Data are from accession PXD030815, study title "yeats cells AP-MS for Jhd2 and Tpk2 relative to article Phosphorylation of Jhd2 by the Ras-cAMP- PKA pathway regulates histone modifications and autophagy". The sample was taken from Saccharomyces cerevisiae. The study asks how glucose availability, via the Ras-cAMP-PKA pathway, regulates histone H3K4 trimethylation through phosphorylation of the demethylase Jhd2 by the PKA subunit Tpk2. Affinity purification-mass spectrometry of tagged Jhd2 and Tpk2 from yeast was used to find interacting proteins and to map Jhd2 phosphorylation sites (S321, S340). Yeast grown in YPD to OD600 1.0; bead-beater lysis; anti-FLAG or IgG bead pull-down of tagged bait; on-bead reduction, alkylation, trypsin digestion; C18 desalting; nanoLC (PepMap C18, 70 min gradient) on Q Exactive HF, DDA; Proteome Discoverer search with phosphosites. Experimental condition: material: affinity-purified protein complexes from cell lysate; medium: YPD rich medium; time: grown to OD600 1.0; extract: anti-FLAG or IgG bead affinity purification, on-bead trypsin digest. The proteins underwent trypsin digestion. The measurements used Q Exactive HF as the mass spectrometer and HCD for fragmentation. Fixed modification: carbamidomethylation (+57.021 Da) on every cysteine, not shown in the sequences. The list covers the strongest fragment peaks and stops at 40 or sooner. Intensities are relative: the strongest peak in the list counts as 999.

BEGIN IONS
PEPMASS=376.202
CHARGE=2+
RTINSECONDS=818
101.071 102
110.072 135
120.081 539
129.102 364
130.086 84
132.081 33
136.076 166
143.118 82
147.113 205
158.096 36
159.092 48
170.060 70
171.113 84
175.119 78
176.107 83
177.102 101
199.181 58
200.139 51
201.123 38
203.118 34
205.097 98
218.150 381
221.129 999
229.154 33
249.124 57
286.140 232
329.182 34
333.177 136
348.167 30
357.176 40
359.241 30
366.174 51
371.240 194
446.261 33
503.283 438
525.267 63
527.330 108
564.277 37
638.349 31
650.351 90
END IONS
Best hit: TFGLDAK (prob. 99%)
Modifications: none; Formula: C34H54N8O11; Calculated monoisotopic mass: 750.3912 Da; Matched intensity: 74%; Protein match: Heat shock protein homolog SSE1 (SSE1, P32589); Observed mass: 750.389 Da; Termini: one end was not made by the enzyme; Order not shown by the fragments: none
Matched peaks: {"a2": 221.13, "imm F": 120.08, "y5": 503.28, "y2": 218.15, "y1-H2O": 129.10, "internal GLD": 286.14, "y1": 147.11, "y3": 333.18, "internal FG-CO": 177.10, "internal FG": 205.10, "y6": 650.35, "internal GL": 171.11, "y1-NH3": 130.09, "internal GL-CO": 143.12, "b2": 249.12, "y2-H2O": 200.14, "internal GLDA": 357.18, "y2-NH3": 201.12, "y4": 446.26}